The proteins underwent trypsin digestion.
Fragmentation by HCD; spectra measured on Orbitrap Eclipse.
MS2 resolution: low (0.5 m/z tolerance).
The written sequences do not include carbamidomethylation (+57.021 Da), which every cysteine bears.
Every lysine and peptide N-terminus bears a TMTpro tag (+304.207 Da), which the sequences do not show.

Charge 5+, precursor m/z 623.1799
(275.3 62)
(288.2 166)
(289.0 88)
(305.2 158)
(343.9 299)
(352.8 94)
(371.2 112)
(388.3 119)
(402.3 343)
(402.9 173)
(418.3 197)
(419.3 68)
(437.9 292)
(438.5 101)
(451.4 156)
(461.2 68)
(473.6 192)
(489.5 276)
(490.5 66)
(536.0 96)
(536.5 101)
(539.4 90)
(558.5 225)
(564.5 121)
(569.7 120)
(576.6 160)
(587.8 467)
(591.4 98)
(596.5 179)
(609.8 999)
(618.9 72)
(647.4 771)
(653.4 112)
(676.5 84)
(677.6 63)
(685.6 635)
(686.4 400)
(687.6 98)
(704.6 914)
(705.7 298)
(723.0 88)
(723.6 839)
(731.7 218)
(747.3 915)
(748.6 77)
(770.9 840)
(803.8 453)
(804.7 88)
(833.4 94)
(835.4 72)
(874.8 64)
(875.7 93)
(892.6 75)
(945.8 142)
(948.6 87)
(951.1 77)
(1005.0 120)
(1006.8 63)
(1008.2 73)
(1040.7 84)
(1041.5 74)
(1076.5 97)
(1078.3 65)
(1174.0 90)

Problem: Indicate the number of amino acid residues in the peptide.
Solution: Its length is 21 residues.

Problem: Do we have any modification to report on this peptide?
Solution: No, nothing to report.

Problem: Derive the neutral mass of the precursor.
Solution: The value is 3110.863 Da, the product of (m/z − 1.00728) and 5.

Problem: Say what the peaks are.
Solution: 418.3 b1, 419.3 b1 isotope, 451.4 y1, 461.2 y5^2+, 489.5 b2, 490.5 b2 isotope, 558.5 b3-H2O, 576.6 b3, 587.8 y8^2+ or b9^2+, 609.8 y11^3+, 647.4 y12^3+, 685.6 y13^3+, 687.6 b4-NH3, 704.6 b4, 705.7 b4 isotope, 770.9 y16^3+, 874.8 b6, 945.8 b7, 1174.0 y8 or b9

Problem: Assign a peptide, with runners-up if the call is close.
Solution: IASQVAALDLGYKPGVEAIRK
Probability: 0.99

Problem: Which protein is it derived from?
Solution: NADH-ubiquinone oxidoreductase 75 kDa subunit, mitochondrial (Ndufs1, Q91VD9), residues 519 to 539.

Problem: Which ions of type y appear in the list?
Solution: y1, y5, y11, y12, y13 and y16.

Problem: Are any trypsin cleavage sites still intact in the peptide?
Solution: The enzyme failed to cut after R20, giving a count of 1.

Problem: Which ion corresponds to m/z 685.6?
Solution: For m/z 685.6, the assignment is y13^3+: the last 13 residues (DLGYKPGVEAIRK), charge 3+.